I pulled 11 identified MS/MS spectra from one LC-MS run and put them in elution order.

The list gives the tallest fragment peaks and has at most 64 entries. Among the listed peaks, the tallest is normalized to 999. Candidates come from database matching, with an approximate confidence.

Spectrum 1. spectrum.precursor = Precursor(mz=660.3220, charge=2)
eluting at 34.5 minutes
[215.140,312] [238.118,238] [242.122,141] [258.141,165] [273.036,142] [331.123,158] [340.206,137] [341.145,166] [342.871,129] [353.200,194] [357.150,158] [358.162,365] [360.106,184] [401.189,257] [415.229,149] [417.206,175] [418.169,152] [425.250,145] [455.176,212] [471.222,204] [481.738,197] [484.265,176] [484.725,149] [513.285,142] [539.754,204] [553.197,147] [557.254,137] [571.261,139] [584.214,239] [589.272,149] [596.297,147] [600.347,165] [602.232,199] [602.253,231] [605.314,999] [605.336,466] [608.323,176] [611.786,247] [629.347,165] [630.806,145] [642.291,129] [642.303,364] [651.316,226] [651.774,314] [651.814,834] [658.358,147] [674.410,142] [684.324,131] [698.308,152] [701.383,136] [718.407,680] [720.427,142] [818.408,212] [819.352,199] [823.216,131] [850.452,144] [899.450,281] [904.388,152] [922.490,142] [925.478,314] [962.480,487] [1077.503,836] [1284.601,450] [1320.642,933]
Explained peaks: 1077.503 y9; 651.814 p-NH3^2; 718.407 y6; 962.480 y8; 605.336 y5; 358.162 b3; 215.140 a2; 584.214 b5-H2O; 651.316 p-H2O^2; 455.176 b4-H2O; 602.232 b5; 481.738 y8^2; 360.106 int. DDE; 258.141 y2-H2O; 415.229 y7-H2O^2; 701.383 y6-NH3
Putative peptide: EIDDELNSKEK
How sure: probable
Mods: none
Formula: C54H90N14O24
Calculated mass: 1318.6252 Da
Share of listed intensity explained: 35%

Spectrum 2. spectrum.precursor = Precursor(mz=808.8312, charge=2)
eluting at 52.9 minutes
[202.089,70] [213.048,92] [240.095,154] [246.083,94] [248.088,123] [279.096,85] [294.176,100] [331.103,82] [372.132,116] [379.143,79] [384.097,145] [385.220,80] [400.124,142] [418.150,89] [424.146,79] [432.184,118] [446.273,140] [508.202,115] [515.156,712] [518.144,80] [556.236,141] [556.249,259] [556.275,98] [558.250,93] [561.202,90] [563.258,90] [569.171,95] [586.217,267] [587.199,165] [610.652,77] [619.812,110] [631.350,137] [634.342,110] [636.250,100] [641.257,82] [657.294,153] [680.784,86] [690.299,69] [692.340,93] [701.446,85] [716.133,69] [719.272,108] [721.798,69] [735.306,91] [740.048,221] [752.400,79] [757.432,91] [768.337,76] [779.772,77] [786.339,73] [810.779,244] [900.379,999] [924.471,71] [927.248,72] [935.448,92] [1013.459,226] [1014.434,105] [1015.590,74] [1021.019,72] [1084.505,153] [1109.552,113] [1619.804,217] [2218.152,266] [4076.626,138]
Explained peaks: 900.379 y7; 515.156 b4-H2O; 556.249 y4; 1013.459 y8; 1084.505 y9; 657.294 y5; 735.306 y12-H2O^2
Putative peptide: EQC(cam)DAIDQTYDMK
How sure: probable
Mods: carbamidomethylation on C3
Formula: C65H101N17O27S2
Calculated mass: 1615.6494 Da
Share of listed intensity explained: 29%

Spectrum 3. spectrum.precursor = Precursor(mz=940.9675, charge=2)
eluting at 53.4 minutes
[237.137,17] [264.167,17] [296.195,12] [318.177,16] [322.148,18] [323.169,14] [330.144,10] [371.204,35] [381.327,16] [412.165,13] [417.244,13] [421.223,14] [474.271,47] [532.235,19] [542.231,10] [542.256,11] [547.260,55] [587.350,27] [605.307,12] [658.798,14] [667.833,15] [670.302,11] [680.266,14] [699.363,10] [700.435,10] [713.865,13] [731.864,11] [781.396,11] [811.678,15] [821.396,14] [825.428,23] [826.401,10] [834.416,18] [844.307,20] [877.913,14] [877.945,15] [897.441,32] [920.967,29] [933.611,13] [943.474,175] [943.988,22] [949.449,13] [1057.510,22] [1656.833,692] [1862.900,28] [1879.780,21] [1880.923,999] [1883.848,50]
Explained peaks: 1880.923 p; 1656.833 y15; 547.260 b5; 897.441 y16^2; 1057.510 b10; 322.148 b3; 667.833 y12^2; 323.169 int. PPQ; 731.864 y13^2
Putative peptide: SHPPQPANLDYSSAIQR
How sure: probable
Mods: none
Formula: C81H125N25O27
Calculated mass: 1879.9177 Da
Share of listed intensity explained: 69%

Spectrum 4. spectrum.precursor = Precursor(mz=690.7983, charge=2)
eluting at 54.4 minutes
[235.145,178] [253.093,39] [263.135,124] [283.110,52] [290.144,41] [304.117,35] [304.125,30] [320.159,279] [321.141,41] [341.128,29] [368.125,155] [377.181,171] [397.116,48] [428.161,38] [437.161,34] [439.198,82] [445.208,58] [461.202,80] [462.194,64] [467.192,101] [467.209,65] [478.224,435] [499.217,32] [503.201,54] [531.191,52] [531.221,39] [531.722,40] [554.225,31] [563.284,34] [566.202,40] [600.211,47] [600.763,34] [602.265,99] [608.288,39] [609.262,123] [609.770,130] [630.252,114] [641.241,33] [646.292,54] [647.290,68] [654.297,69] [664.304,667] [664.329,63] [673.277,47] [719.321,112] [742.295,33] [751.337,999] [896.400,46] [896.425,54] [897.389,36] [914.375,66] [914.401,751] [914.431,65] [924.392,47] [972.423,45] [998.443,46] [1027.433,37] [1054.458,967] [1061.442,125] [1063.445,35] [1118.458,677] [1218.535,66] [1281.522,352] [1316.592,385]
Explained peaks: 751.337 y6; 1054.458 y9-CH4SO; 914.401 y7; 1118.458 y9; 664.304 y5; 478.224 y4; 1281.522 y10; 320.159 b3; 235.145 a2; 377.181 y3; 368.125 int. YGM(ox); 1061.442 y8; 263.135 b2; 630.252 b5; 467.192 b4; 602.265 a5; 439.198 a4; 461.202 y4-NH3; 462.194 int. SWTS; 646.292 y5-H2O; 531.191 int. YGM(ox)Y; 896.400 y7-H2O; 290.144 y2; 531.722 y8^2 13C; 531.221 y8^2
Putative peptide: VYGM(ox)YSWTSDR
How sure: confident
Mods: oxidation on M4
Formula: C61H85N15O20S
Calculated mass: 1379.5816 Da
Share of listed intensity explained: 74%

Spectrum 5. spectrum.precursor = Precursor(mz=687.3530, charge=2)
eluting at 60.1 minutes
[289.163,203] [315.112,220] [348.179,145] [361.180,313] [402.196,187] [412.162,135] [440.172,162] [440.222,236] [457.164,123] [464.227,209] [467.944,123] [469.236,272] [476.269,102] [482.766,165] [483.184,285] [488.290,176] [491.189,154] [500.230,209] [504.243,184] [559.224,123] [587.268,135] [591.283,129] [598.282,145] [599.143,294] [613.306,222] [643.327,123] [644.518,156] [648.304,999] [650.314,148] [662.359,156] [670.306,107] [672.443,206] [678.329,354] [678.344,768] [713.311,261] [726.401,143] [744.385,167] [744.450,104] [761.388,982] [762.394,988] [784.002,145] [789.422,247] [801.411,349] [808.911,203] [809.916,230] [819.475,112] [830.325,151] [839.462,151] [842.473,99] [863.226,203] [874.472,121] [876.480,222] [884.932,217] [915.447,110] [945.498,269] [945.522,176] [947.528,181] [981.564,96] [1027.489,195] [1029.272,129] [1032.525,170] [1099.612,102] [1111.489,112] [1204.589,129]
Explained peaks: 648.304 y7; 761.388 y8; 678.344 p-H2O^2; 613.306 b5; 500.230 b4; 945.522 y10; 726.401 b6; 412.162 b3-NH3; 591.283 y6; 874.472 y9
Putative peptide: QNWAIIGNTGSGR
How sure: probable
Mods: none
Formula: C58H92N20O19
Calculated mass: 1372.6848 Da
Share of listed intensity explained: 27%

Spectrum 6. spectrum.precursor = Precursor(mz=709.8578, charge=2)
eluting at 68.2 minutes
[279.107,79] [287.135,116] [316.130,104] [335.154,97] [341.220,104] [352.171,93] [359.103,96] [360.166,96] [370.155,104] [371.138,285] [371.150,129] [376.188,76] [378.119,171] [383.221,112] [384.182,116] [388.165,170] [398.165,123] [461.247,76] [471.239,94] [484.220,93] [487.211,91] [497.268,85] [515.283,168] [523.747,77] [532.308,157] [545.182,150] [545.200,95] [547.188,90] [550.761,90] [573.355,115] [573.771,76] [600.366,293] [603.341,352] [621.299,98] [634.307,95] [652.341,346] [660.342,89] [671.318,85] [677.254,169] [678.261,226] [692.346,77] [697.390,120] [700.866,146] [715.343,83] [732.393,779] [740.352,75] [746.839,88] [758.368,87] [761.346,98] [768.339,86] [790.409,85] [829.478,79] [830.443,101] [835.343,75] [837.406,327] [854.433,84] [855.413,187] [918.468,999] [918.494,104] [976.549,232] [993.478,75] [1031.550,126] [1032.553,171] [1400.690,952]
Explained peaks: 918.468 y8; 732.393 y7; 603.341 y6; 371.138 b3-NH3; 388.165 b3; 515.283 y5-NH3; 532.308 y5; 1031.550 y9; 287.135 int. ASQ; 370.155 b3-H2O; 360.166 a3; 484.220 b4-NH3
Putative peptide: QMQLWEASQIGK
How sure: probable
Mods: none
Formula: C62H99N17O19S
Calculated mass: 1417.7024 Da
Share of listed intensity explained: 33%

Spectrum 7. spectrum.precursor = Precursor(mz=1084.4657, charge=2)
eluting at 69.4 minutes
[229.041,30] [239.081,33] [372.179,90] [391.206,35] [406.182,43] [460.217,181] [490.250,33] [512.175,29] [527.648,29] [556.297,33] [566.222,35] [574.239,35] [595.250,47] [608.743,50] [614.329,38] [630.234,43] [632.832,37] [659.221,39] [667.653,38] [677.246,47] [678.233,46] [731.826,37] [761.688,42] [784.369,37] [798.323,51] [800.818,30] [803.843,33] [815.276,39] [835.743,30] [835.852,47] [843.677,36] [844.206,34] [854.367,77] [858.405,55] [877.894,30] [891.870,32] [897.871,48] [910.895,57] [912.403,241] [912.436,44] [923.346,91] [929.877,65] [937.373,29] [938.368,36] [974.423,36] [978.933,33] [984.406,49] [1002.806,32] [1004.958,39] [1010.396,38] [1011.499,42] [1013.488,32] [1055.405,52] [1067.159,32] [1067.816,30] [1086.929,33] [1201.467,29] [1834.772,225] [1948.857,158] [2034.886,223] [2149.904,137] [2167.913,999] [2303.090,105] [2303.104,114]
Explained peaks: 2167.913 p; 912.403 b8; 1834.772 b16; 2034.886 b18; 460.217 b4; 923.346 y8; 372.179 int. EEL; 1010.396 y9; 974.423 b17^2; 574.239 y5-H2O
Putative peptide: SRDTPPEEVFSESDEELSD
How sure: probable
Mods: none
Formula: C89H134N22O41
Calculated mass: 2166.9077 Da
Share of listed intensity explained: 46%

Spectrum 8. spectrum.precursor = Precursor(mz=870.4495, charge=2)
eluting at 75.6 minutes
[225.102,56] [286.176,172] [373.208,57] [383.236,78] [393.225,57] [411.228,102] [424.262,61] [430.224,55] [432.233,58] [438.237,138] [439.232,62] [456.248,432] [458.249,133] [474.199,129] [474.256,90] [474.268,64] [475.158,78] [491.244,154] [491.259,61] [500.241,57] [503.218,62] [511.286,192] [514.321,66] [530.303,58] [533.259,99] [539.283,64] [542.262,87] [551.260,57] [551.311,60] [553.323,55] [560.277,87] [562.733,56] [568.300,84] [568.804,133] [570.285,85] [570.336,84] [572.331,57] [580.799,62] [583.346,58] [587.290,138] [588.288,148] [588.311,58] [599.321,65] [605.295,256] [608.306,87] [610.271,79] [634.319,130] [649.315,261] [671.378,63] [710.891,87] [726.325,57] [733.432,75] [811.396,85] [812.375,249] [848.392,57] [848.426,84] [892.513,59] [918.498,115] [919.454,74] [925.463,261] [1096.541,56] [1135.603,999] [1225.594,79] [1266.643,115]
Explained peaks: 1135.603 y11; 456.248 b5-H2O; 649.315 y7; 925.463 y9; 605.295 b6; 812.375 y8; 286.176 b3; 491.244 y5; 587.290 b6-H2O; 1266.643 y12; 474.256 b5; 568.300 y11^2; 373.208 b4
Putative peptide: TLASTMPIIYSASDAAK
How sure: confident
Mods: none
Formula: C76H126N18O26S
Calculated mass: 1738.8811 Da
Share of listed intensity explained: 45%

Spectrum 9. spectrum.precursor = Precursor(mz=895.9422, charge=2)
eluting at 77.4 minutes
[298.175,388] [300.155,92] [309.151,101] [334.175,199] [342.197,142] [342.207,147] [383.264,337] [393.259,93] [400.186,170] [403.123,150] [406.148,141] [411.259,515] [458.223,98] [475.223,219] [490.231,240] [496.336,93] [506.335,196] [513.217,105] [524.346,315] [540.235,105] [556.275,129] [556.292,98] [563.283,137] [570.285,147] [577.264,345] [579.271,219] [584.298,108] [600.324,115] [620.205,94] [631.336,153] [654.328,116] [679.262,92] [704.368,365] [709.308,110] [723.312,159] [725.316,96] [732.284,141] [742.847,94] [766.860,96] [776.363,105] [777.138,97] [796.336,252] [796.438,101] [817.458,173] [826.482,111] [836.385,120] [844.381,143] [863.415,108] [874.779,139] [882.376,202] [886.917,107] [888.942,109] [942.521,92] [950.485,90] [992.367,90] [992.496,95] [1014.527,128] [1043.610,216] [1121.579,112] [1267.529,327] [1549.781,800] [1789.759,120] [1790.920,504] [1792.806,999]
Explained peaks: 411.259 b4; 298.175 b3; 577.264 y5; 383.264 a4; 1267.529 y12; 524.346 b5; 490.231 y4; 882.376 y8; 506.335 b5-H2O
Putative peptide: SPLILGNDVSSMSPMDK
How sure: probable
Mods: none
Formula: C75H127N19O27S2
Calculated mass: 1789.8590 Da
Share of listed intensity explained: 24%

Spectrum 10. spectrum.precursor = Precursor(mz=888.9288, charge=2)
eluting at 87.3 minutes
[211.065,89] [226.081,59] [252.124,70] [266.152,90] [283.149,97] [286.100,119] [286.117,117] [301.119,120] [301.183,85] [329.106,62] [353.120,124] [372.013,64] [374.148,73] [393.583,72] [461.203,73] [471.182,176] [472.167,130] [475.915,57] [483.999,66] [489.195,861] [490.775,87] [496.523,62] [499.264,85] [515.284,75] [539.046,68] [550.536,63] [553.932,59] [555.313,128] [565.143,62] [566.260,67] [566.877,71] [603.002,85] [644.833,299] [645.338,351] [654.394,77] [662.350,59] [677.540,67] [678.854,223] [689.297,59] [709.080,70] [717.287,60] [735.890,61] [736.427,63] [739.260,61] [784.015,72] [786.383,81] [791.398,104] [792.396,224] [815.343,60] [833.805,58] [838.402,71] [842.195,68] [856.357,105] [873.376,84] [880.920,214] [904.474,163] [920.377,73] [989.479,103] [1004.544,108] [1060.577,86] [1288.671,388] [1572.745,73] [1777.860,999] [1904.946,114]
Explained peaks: 489.195 b5; 1288.671 y12; 645.338 y12^2 13C; 644.833 y12^2; 471.182 b5-H2O; 904.474 y8; 472.167 b5-NH3; 286.100 b3-H2O; 856.357 b9-NH3; 791.398 y7; 1060.577 y10; 301.183 y3; 873.376 b9; 786.383 y15-NH3^2; 515.284 y5; 717.287 b7; 662.350 y6; 689.297 a7
Putative peptide: STDNAPMGVLEFVDGPK
How sure: probable
Mods: none
Formula: C77H121N19O27S
Calculated mass: 1775.8400 Da
Share of listed intensity explained: 40%

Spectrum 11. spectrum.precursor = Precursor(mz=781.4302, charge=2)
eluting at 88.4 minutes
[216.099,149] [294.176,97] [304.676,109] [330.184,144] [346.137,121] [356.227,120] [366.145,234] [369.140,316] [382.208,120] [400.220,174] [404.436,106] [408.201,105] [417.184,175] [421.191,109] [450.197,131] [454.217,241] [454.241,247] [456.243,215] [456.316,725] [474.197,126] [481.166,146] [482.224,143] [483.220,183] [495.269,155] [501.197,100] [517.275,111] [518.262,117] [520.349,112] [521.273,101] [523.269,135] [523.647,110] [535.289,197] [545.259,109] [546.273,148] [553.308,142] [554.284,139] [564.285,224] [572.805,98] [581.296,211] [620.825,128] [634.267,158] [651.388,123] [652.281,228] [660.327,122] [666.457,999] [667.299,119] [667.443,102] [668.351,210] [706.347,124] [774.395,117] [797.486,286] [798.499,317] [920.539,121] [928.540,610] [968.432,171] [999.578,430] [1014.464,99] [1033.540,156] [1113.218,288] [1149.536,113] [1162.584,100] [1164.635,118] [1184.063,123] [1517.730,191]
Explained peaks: 666.457 y6; 456.316 y4; 928.540 y8; 999.578 y9; 797.486 y7; 400.220 b4; 450.197 int. SQAY; 382.208 b4-H2O; 520.349 int. PLPVL
Putative peptide: ISQAYAMMPLPVLK
How sure: probable
Mods: none
Formula: C72H120N16O18S2
Calculated mass: 1560.8408 Da
Share of listed intensity explained: 30%

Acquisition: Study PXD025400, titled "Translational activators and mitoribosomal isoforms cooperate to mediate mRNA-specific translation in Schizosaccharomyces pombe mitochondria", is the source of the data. The sample material stems from Schizosaccharomyces pombe 927. The sample: material: mitochondria; extract: anti-cMyc immunoprecipitate. Peptides were produced with trypsin as the protease. Spectra were acquired on timsTOF Pro.